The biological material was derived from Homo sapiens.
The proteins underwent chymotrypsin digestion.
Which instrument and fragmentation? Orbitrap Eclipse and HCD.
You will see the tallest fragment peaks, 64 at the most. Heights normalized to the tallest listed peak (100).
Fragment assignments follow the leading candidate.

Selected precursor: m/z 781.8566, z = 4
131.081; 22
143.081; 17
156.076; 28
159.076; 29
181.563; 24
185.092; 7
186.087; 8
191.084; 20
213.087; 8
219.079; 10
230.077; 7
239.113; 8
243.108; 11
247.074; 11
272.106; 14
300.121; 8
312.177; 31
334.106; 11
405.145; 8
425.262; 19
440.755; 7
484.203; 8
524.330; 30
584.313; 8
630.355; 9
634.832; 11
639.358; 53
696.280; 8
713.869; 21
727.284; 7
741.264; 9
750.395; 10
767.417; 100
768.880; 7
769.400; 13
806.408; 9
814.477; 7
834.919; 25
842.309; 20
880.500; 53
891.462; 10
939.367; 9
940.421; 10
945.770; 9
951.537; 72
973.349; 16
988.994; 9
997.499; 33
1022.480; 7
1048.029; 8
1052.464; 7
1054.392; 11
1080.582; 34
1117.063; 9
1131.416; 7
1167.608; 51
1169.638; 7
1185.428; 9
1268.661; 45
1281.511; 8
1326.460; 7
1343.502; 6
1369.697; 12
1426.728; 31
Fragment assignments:
* 131.081 = a2
* 156.076 = y1
* 159.076 = b2
* 185.092 = PD-CO internal
* 186.087 = GQ internal
* 191.084 = SM-CO internal
* 213.087 = PD internal
* 219.079 = SM internal
* 230.077 = DN internal
* 239.113 = HT internal
* 243.108 = GGQ internal
* 247.074 = MD internal
* 272.106 = b3-H2O
* 312.177 = y2
* 334.106 = SMD internal
* 405.145 = b4
* 425.262 = y3
* 440.755 = y7++
* 524.330 = y4
* 584.313 = y10++
* 634.832 = y11++
* 639.358 = y5
* 713.869 = y13++
* 750.395 = y6-NH3
* 767.417 = y6
* 806.408 = y15++
* 834.919 = y16++
* 880.500 = y7
* 891.462 = y17++
* 945.770 = y26+++
* 951.537 = y8
* 988.994 = y19-NH3++
* 997.499 = y19++
* 1048.029 = y20++
* 1080.582 = y9
* 1131.416 = b10
* 1167.608 = y10
* 1268.661 = y11
* 1326.460 = b12-NH3
* 1343.502 = b12
* 1369.697 = y12
* 1426.728 = y13
Potential peptides: {"ASMDNENMHTPDIGGQGTTSEAIQDVIRH": 0.99}
PTMs: none; Elemental formula: C126H202N40O49S2; Calculated monoisotopic mass: 3123.3986 Da; Precursor mass error: -0.4 ppm; Share of listed intensity explained: 80%; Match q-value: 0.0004; Measured neutral mass: 3123.397 Da; Peptide ends: one end was not made by the enzyme